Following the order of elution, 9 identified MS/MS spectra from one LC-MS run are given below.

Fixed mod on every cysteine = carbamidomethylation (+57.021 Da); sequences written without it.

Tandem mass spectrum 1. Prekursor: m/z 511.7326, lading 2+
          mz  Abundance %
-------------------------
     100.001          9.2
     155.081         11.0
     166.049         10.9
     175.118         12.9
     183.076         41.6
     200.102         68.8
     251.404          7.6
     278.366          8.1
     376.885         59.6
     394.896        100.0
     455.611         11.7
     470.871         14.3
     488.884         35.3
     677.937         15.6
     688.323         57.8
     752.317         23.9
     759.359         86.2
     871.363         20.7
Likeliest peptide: AQATEAM[+15.9949]ER (confidence 90%)
Monoisotopic mass: 1021.4499 Da
Peak identities: y1 175.12, b2-NH3 183.08, b2 200.10, y6-CH4SO 688.32, y6 752.32, y7-CH4SO 759.36

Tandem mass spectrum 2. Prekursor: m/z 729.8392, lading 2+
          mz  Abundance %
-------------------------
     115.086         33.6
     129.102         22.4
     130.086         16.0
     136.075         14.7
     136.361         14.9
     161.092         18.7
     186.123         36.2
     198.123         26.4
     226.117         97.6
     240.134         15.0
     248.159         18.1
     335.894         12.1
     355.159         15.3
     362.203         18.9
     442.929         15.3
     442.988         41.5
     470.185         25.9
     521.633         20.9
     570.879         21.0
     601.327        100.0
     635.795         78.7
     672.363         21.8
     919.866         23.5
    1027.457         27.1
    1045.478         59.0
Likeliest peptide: TSPQEDEAPAANTK (confidence 90%)
Monoisotopic mass: 1457.6634 Da
Peak identities: y1-H2O 129.10, y1-NH3 130.09, a2 161.09, internal PQ-CO 198.12, internal PQ 226.12, internal APA 240.13, y2 248.16, internal PQE 355.16, y3 362.20, internal PQED 470.19, y6 601.33, y12(2+) 635.80, y7 672.36, y10-H2O 1027.46, y10 1045.48

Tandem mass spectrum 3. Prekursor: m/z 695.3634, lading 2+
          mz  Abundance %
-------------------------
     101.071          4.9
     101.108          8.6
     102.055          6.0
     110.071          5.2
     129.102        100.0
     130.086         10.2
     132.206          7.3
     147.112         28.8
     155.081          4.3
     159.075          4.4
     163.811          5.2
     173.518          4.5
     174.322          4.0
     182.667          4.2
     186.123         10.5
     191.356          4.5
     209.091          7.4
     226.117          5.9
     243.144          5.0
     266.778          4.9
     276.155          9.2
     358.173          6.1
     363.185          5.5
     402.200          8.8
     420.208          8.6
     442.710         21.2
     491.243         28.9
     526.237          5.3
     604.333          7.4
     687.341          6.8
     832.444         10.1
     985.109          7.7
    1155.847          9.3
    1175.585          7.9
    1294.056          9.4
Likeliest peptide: KNDTVEVIAGSEK (confidence 99%)
Monoisotopic mass: 1388.7147 Da
Peak identities: a1 101.11, imm E 102.06, y1-H2O 129.10, y1-NH3 130.09, y1 147.11, b2-NH3 226.12, b2 243.14, y2 276.16, b3 358.17, y3 363.19, y4-H2O 402.20, y4 420.21, y5 491.24, y6 604.33, b6 687.34, y8 832.44

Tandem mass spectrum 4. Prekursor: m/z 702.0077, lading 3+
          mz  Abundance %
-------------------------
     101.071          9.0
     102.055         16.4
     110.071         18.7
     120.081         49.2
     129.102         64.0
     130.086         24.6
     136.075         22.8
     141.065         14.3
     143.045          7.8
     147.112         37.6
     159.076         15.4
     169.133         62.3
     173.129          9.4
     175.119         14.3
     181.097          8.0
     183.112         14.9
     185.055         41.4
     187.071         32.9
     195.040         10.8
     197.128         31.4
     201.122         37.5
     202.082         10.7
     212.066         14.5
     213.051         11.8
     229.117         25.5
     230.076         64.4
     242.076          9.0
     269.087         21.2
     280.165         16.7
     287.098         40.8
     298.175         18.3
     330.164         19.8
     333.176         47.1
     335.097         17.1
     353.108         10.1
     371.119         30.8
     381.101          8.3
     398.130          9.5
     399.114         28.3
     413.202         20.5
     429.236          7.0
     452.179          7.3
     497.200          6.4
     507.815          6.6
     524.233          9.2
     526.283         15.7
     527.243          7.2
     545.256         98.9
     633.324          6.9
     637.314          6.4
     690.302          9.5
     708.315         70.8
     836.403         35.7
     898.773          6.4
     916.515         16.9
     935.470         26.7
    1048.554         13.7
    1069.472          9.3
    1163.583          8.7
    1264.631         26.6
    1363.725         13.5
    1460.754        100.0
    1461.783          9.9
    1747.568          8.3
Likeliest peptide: DNGEVEPVTDLVKYPDGEK (confidence 99%)
Monoisotopic mass: 2103.0008 Da
Peak identities: imm E 102.06, y1-H2O 129.10, y1-NH3 130.09, imm Y 136.08, y1 147.11, internal GE-CO 159.08, internal PV-CO 169.13, internal VT-CO 173.13, internal VT-H2O 183.11, internal GE 187.07, internal PV 197.13, internal VT 201.12, a2 202.08, b2-H2O 212.07, b2-NH3 213.05, internal EV 229.12, b2 230.08, b3-H2O 269.09, internal PVT-H2O 280.17, b3 287.10, internal PVT 298.18, internal TDL 330.16, y3 333.18, b4-H2O 398.13, b4-NH3 399.11, internal PVTD 413.20, b5-H2O 497.20, internal PVTDL 526.28, y5-H2O 527.24, y5 545.26, y6-H2O 690.30, y6 708.32, y7 836.40, y8 935.47, y9 1048.55, y10 1163.58, y11 1264.63, y12 1363.73, y13 1460.75

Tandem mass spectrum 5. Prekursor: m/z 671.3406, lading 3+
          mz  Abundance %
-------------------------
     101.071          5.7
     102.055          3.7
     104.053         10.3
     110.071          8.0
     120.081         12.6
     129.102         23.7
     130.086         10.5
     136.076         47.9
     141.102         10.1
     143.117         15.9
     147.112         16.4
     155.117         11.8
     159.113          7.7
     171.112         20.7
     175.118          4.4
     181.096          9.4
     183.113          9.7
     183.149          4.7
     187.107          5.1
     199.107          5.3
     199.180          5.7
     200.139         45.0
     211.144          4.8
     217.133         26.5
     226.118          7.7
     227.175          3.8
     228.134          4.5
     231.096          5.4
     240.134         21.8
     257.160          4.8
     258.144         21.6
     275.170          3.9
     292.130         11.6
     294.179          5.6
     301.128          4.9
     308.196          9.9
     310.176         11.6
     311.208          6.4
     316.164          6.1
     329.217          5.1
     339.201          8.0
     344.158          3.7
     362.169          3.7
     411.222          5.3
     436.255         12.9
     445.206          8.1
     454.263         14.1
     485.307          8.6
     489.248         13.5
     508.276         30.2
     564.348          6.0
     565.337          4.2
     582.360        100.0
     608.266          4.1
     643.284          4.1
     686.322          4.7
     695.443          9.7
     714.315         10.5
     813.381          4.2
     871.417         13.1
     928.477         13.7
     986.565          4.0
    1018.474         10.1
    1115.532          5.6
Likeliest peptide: HYLDNAVLGYTGPTVTYK (confidence 90%)
Monoisotopic mass: 2011.0051 Da
Peak identities: imm H 110.07, y1-H2O 129.10, y1-NH3 130.09, imm Y 136.08, y1 147.11, b2 301.13, y2 310.18, y3 411.22, b5 643.28, a6 686.32, b6 714.32, b7 813.38

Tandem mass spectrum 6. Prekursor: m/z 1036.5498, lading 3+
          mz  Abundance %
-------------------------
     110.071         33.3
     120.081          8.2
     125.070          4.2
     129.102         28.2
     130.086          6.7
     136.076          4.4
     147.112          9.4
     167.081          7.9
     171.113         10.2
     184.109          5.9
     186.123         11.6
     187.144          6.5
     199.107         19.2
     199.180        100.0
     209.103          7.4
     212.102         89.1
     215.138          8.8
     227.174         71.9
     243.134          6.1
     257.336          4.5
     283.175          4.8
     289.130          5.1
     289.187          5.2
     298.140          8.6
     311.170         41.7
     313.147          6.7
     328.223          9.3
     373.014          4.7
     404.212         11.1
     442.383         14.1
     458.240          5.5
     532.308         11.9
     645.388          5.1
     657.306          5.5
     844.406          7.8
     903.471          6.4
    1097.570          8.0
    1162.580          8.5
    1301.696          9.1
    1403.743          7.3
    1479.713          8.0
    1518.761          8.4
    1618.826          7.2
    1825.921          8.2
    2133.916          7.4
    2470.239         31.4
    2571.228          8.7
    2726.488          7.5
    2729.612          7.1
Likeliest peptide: IITPNVFEAGQIAHVDTPSTLEEIKDAAK (confidence 90%)
Monoisotopic mass: 3106.6186 Da
Peak identities: imm H 110.07, imm F 120.08, y1-H2O 129.10, y1-NH3 130.09, y1 147.11, internal TP-CO 171.11, internal PN-CO 184.11, internal IT-CO 187.14, internal TP 199.11, a2 199.18, internal AH 209.10, internal PN 212.10, internal IT 215.14, b2 227.17, internal LE 243.13, y3 289.19, internal PNV 311.17, internal TPN 313.15, b3 328.22, y4 404.21, internal PNVF 458.24, y5 532.31, y6 645.39, internal PSTLEE 657.31, y8 903.47, y21(2+) 1097.57, y12 1301.70, y23 2470.24

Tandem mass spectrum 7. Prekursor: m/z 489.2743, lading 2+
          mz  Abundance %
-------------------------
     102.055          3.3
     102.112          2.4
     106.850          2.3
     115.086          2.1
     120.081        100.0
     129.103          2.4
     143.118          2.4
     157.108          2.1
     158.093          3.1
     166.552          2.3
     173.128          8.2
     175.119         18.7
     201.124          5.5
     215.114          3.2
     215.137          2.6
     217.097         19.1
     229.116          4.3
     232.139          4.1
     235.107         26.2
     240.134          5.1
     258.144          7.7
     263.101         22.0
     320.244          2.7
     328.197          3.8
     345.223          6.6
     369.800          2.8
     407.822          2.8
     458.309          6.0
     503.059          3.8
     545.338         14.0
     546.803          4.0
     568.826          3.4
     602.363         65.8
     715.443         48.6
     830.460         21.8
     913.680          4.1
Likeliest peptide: FDLGSILGR (confidence 99%)
Monoisotopic mass: 976.5342 Da
Peak identities: imm F 120.08, y1-H2O 157.11, y1-NH3 158.09, internal SI-CO 173.13, y1 175.12, internal SI 201.12, y2-NH3 215.11, internal DL 229.12, y2 232.14, a2 235.11, internal LGS-H2O 240.13, internal LGS 258.14, b2 263.10, y3-NH3 328.20, y3 345.22, y4 458.31, y5 545.34, y6 602.36, y7 715.44, y8 830.46

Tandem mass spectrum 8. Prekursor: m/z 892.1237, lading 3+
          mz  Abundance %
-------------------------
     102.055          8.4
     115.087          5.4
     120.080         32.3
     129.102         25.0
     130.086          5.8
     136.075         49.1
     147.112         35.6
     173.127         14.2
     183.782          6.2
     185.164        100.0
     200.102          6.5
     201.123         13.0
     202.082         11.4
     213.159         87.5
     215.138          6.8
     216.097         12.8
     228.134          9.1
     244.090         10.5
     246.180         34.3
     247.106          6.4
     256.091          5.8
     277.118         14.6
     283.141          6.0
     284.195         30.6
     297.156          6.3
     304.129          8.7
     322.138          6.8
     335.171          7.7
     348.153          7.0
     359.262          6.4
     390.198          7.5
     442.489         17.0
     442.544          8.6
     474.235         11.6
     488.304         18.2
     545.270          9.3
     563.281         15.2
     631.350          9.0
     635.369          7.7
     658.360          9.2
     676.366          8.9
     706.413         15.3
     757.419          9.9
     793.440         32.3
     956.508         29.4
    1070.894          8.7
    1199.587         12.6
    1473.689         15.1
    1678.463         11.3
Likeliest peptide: LVAAGYTVINSLDGTNEYSAFELVK (confidence 99%)
Monoisotopic mass: 2673.3538 Da
Peak identities: imm E 102.06, imm F 120.08, y1-H2O 129.10, y1-NH3 130.09, imm Y 136.08, y1 147.11, internal TV-CO 173.13, a2 185.16, internal AAG 200.10, internal TV 201.12, internal NS 202.08, b2 213.16, internal TN 216.10, internal IN 228.13, internal NE 244.09, y2 246.18, internal FE 277.12, b3 284.20, internal GYT-H2O 304.13, internal GYT 322.14, internal AFE 348.15, y3 359.26, internal FEL 390.20, y4 488.30, y5 635.37, b7-H2O 658.36, b7 676.37, y6 706.41, b8-H2O 757.42, y7 793.44, y8 956.51, y10 1199.59

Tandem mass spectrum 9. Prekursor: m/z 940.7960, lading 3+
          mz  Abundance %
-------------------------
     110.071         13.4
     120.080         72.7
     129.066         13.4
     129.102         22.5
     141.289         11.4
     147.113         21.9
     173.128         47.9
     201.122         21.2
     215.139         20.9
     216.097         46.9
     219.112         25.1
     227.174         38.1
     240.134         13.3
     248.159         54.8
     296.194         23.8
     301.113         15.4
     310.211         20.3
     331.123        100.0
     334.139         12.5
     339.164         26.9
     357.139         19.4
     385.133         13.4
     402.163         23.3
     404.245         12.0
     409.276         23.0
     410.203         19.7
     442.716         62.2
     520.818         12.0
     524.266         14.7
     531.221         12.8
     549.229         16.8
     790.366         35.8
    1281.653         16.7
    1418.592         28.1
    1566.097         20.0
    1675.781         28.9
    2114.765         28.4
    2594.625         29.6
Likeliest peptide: TNDAFVLLTVAGSINSYTYHEFETK (confidence 90%)
Monoisotopic mass: 2819.3654 Da
Peak identities: imm H 110.07, imm F 120.08, internal AG 129.07, y1-H2O 129.10, y1 147.11, internal TV-CO 173.13, internal TV 201.12, internal LT 215.14, b2 216.10, internal AF 219.11, internal LL 227.17, y2 248.16, internal NDA 301.11, b3 331.12, internal DAF 334.14, b4-NH3 385.13, b4 402.16, y4 524.27, b5-H2O 531.22, b5 549.23, y6 790.37, y14 1675.78

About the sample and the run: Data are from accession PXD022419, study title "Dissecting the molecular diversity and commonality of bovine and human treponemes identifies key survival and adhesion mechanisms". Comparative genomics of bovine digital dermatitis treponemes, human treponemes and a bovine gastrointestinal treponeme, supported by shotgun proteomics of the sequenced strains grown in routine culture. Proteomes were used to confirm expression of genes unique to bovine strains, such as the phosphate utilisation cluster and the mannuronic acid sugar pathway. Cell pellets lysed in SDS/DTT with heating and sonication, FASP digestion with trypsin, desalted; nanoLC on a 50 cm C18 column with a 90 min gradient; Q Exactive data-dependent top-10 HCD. The sample: material: cell pellet. The digestion used trypsin. The instrument in this experiment was Q Exactive.